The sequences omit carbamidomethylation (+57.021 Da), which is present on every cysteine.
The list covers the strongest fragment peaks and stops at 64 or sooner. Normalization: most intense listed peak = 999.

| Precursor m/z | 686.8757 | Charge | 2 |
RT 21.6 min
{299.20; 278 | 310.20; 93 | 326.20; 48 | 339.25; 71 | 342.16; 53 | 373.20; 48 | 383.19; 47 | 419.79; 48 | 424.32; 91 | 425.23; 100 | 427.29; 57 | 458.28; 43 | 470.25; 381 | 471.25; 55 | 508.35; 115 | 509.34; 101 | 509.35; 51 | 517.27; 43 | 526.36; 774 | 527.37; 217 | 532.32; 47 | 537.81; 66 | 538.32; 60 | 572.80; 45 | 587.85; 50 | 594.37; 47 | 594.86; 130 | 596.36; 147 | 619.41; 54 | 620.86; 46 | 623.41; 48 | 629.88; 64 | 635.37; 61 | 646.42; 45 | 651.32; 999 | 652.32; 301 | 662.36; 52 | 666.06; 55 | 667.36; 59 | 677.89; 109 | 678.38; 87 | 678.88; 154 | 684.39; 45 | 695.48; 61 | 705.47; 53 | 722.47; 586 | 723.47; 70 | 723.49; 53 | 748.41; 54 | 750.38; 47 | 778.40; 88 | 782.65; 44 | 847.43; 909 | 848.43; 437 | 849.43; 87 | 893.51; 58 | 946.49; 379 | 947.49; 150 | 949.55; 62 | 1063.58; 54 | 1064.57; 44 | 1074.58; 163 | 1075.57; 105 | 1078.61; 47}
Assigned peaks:
299.20	b3
310.20	y2
424.32	y7^2
425.23	y3
427.29	b4
508.35	b5-H2O
526.36	b5
527.37	b5 iso1
537.81	y9^2
594.37	y10^2
596.36	b11^2
623.41	b6
629.88	y11^2
651.32	y5
652.32	y5 iso1
677.89	parent-H2O^2
705.47	b7-NH3
722.47	b7
723.47	b7 iso1
750.38	y6
847.43	y7
848.43	y7 iso1
946.49	y8
947.49	y8 iso1
1063.58	b10
1064.57	b10 iso1
1074.58	y9
1075.57	y9 iso1
Assignment: NALKVPVPEDKY - 0.99
Monoisotopic mass: 1371.7398 Da | Precursor error: -2.2 ppm | Intensity explained: 72% | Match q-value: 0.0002 | Source protein: ATP synthase peripheral stalk subunit d, mitochondrial (ATP5PD, O75947) | Taxon: Homo sapiens | Measured neutral mass: 1371.737 Da

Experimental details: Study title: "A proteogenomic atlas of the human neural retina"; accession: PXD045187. Species sampled: Homo sapiens. Conditions of this sample: material: neural retina; clinical group: healthy (no visual impairment). Peptides were produced with chymotrypsin as the protease. Which instrument? timsTOF Pro 2. Fragment masses are of low resolution, good to about 0.5 m/z.